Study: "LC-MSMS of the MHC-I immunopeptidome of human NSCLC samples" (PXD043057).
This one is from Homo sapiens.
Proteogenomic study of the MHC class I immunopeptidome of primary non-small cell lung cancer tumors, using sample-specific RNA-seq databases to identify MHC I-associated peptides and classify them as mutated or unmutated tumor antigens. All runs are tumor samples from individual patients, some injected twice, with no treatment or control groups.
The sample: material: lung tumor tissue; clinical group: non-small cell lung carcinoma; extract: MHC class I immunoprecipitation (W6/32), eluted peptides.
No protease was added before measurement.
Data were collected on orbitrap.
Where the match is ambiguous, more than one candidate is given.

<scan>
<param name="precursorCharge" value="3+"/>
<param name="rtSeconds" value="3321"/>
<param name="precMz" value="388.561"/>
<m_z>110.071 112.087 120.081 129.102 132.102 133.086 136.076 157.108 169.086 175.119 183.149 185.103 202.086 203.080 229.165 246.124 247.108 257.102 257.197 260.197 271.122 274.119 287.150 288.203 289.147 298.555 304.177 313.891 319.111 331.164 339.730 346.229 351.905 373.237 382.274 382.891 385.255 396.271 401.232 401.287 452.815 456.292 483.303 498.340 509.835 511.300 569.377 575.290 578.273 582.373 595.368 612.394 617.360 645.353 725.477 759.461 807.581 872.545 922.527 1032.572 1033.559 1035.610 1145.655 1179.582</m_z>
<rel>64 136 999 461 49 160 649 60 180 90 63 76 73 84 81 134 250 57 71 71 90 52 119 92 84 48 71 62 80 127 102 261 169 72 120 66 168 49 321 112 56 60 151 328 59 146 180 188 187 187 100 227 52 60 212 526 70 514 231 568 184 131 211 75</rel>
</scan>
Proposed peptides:
1) QYFRAPIRL [99%]
Monoisotopic mass: 1162.6611 Da | Intensity explained: 40% | Bond coverage: 8 of 8 | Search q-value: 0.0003 | From protein: Alpha-parvin (PARVA, Q9NVD7) | Position in protein: 199-207 | Organism: Homo sapiens | Observed mass: 1162.661 Da
Peak identities:
ion	m/z
y1 +L	132.10
y2 +R	288.20
y3 +I	401.29
y4 +P	498.34
y5 +A	569.38
y6 +R	725.48
y7 +F	872.55
y8 +Y	1035.61
b8	1032.57
b2-H2O	274.12
b4-NH3	578.27
b4-H2O++	289.15
imm. R-NH3	112.09
imm. F	120.08
imm. Y	136.08